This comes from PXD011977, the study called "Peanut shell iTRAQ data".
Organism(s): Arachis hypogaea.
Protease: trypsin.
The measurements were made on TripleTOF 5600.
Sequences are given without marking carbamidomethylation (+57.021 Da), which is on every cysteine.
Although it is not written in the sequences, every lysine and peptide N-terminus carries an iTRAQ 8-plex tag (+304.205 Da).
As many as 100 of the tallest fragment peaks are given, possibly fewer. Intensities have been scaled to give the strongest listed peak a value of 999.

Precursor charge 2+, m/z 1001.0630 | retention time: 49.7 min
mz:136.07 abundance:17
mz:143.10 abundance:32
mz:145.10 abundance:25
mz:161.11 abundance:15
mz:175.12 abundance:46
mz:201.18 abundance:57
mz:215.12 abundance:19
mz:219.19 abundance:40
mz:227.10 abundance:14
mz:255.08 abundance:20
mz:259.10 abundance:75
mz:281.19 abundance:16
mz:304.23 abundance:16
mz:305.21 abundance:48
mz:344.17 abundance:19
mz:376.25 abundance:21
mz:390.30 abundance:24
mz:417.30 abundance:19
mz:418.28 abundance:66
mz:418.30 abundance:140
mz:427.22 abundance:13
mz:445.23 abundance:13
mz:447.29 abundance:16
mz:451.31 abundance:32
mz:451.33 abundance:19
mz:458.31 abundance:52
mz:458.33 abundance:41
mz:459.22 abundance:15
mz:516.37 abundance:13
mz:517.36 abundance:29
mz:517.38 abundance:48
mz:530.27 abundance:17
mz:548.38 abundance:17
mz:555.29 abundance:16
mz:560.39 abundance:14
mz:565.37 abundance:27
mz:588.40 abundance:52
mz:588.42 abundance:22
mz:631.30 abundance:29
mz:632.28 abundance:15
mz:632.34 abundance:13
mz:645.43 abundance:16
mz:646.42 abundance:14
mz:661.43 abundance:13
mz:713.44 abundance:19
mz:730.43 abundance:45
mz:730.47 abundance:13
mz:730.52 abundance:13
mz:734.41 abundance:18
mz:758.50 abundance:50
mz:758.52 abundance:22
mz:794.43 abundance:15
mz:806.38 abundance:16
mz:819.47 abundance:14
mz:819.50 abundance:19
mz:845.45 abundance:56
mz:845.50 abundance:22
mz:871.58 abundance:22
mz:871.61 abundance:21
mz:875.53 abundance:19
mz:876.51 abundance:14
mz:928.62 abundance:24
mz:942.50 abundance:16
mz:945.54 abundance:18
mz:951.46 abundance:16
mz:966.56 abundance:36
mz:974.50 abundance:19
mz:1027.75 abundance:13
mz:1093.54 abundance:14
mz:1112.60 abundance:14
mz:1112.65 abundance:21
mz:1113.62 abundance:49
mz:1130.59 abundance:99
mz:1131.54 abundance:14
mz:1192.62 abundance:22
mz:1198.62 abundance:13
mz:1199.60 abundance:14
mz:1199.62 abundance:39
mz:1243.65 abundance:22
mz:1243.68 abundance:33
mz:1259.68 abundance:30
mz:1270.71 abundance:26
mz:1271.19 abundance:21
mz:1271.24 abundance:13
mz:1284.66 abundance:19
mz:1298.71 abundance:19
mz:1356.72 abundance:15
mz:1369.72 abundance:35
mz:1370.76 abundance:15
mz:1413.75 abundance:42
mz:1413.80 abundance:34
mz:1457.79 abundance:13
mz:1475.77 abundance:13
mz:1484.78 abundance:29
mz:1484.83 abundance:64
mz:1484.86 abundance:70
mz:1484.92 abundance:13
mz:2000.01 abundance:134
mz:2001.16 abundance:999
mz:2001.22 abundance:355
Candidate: LVAGLLGVESGQDAVIR
Confidence in the match: near certain
Calculated monoisotopic mass: 2000.1573 Da
Precursor mass error: -22.9 ppm
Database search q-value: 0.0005
Measured neutral mass: 2000.111 Da
Matched peaks: y1 = 175.12 | a1 = 390.30 | b1 = 418.30 | y4 = 458.31 | b2 = 517.36 | b3 = 588.40 | b4 = 645.43 | a5 = 730.52 | b5 = 758.50 | y8 = 845.45 | b6 = 871.58 | b7 = 928.62 | y9 = 974.50 | y11 = 1130.59 | y12 = 1243.65 | y14 = 1413.75 | y15 = 1484.83 | precursor = 2001.16